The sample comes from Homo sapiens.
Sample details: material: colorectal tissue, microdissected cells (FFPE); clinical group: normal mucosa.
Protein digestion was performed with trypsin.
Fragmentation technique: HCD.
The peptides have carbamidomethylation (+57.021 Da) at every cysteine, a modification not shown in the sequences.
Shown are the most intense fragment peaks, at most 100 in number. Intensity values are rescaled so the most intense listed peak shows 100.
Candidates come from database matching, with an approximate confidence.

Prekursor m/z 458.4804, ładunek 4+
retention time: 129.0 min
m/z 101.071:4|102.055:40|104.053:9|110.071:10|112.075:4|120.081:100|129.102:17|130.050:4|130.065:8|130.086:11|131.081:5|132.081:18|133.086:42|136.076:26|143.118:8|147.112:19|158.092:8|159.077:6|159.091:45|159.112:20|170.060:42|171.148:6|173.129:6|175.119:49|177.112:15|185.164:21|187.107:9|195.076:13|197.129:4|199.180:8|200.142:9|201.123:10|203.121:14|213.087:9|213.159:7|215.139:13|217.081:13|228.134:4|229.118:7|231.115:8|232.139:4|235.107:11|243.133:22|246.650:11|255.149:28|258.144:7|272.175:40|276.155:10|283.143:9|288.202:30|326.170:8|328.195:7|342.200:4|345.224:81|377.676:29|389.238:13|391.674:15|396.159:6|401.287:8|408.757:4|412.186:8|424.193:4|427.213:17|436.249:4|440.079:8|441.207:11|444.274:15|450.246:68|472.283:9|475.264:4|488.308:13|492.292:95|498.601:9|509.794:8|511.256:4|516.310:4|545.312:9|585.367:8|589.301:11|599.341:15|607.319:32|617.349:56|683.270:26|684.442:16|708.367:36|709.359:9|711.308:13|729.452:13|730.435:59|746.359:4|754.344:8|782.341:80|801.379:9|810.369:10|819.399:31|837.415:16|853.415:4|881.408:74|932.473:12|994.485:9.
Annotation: y1 175.119, y2 288.202, y3 345.224, y4 492.292, y4++ 246.650, y5 607.319, y6 708.367, y7 837.415, b2 159.077, b4 424.193, b7 683.270, b8 782.341, b8++ 391.674, b9 881.408, b9++ 441.207, b10 994.485, y1-NH3 158.092, y3-NH3 328.195, y4-NH3 475.264, y7-H2O 819.399, y8-H2O 932.473, a2 131.081, a8 754.344, a9 853.415, int. VI-CO 185.164, int. VI 213.159, int. IE-CO 215.139, int. TD 217.081, int. IE 243.133, int. VIE 342.200, Imm-Q 101.071, Imm-E 102.055, Imm-H 110.071, Imm-F 120.081
Putative peptide: ASQHGSDVVIETDFGLR
Confidence: high, 99%
PTMs: none
Molecular formula: C78H123N23O28
Monoisotopic mass: 1829.8908 Da
Precursor error: +0.9 ppm
Matched intensity: 48%
Protein's organism: Homo sapiens
Neutral mass: 1829.892 Da
Residues whose order the peaks leave open: A1-S2, Q3-H4, G5-D7